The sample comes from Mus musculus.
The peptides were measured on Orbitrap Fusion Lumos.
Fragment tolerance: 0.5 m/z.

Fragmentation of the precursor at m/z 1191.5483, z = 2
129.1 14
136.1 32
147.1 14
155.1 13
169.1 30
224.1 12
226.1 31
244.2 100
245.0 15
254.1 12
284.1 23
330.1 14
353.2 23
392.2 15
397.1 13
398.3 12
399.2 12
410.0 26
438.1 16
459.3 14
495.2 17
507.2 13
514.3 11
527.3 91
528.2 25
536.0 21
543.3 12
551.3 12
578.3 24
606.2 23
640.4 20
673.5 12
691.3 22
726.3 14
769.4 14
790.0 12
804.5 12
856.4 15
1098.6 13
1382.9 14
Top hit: no confident match
Neutral mass: 2381.082 Da